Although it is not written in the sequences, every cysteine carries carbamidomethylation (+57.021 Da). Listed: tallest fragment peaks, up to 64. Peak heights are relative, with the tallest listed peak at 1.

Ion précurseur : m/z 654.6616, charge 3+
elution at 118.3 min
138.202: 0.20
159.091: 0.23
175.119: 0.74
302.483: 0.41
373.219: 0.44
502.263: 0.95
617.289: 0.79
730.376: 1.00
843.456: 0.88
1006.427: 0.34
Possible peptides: {"WMFTDPDLLILDEPTR": 0.90}
PTMs: none
Molecular formula: C90H136N20O27S
Calculated mass: 1960.9605 Da
Precursor mass error: +1.3 ppm
Cleavages seen: 7 of 15
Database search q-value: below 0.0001
Precursor neutral mass: 1960.963 Da
Peak assignments:
138.202: 0.20 = unassigned
159.091: 0.23 = immonium W
175.119: 0.74 = y1
302.483: 0.41 = unassigned
373.219: 0.44 = y3
502.263: 0.95 = y4
617.289: 0.79 = y5
730.376: 1.00 = y6
843.456: 0.88 = y7
1006.427: 0.34 = b8

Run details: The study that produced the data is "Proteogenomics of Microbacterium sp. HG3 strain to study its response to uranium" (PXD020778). Organism of origin: Microbacterium sp. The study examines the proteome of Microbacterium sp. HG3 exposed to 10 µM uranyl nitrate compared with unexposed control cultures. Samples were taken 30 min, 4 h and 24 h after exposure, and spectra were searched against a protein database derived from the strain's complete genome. Experimental condition: strain: HG3. Peptides were generated by digestion with trypsin. The experiment used Q Exactive HF as its mass spectrometer.